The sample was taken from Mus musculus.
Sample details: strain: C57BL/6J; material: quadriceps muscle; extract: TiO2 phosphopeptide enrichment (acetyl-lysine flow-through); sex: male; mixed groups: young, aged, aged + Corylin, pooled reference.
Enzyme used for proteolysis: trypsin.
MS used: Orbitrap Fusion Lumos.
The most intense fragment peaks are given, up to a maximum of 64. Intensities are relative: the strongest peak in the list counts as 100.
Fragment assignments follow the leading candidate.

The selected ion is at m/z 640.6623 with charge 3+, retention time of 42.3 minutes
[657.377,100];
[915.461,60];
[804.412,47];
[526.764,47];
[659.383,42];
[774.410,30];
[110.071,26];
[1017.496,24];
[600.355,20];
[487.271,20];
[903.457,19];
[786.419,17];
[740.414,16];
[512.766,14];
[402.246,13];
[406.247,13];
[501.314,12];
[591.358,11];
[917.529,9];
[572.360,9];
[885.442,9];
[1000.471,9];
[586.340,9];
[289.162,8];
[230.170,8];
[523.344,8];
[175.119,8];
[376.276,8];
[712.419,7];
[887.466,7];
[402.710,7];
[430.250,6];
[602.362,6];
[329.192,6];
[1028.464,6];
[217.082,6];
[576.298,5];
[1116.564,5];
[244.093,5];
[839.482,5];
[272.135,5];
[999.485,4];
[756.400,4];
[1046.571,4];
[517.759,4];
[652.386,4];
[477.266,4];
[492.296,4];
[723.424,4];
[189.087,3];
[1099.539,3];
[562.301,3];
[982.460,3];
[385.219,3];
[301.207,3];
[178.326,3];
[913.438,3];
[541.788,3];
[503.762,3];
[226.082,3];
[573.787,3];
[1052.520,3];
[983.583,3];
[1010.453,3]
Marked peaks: 657.377 (b5), 804.412 (b6), 659.383 (y6), 774.410 (y7), 1017.496 (y9), 600.355 (b4), 487.271 (b3), 903.457 (y8), 740.414 (b6-CH4SO), 402.246 (y3), 501.314 (y4), 572.360 (a4), 885.442 (y8-H2O), 1000.471 (y9-NH3), 289.162 (y2), 230.170 (cleaved tag), 175.119 (y1), 430.250 (b2), 602.362 (y5), 1116.564 (y10), 244.093 (internal-NE), 839.482 (b7-CH4SO), 272.135 (y2-NH3), 999.485 (y9-H2O), 756.400 (y7-H2O), 1099.539 (y10-NH3), 385.219 (y3-NH3), 301.207 (b1), 226.082 (internal-NE-H2O)
Proposed sequence: (tmt)-AEGLGM(ox)VNEDGTVINR (very strong, 99%)
Monoisotopic mass: 1918.9621 Da
Explained intensity: 58%
Cleavages seen: 15 of 15
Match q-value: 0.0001
Species: Mus musculus
Precursor neutral mass: 1918.965 Da
Order not shown by the fragments: none